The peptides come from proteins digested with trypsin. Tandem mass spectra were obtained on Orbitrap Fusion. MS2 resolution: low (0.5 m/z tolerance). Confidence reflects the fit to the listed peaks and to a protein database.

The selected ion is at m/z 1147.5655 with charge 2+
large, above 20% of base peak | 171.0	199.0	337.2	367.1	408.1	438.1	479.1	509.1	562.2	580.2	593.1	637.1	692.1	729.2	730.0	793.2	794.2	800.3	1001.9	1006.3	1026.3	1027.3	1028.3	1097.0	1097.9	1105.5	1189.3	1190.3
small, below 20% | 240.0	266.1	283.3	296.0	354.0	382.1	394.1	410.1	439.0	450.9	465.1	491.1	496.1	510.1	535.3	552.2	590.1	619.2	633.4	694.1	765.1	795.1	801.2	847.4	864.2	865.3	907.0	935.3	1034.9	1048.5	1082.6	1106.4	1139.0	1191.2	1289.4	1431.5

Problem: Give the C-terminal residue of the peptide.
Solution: That is proline (P).

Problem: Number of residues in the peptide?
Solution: 24 residues long.

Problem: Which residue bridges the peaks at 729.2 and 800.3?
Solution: The residue matching the gap of 71.1 is alanine (A), residue mass 71.0.

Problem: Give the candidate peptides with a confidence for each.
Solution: TPPAAAAGGVAAAVYPEAPEC[Carbamidomethyl]ARP - almost certain, 99%

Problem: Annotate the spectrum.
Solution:
- a_2, 171.0
- b_2, 199.0
- b_3, 296.0
- b_4, 367.1
- a_5, 410.1
- b_5, 438.1
- b_6-18, 491.1
- b_6, 509.1
- b_6 iso1, 510.1
- a_7, 552.2
- b_7-18, 562.2
- b_7, 580.2
- b_8-18, 619.2
- b_8, 637.1
- b_9, 694.1
- y_6, 729.2
- y_6 iso1, 730.0
- b_10, 793.2
- y_7, 800.3
- y_7 iso1, 801.2
- b_11, 864.2
- b_12, 935.3
- b_13, 1006.3
- y_9, 1026.3
- y_22^2, 1048.5
- y_23^2, 1097.0
- b_14, 1105.5
- b_14 iso1, 1106.4
- y_10, 1189.3

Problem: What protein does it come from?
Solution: LD15041p (CtBP-RE, E8NH65, Drosophila melanogaster), residues 166 to 189.

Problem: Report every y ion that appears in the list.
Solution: y6, y7, y9, y10, y22 and y23.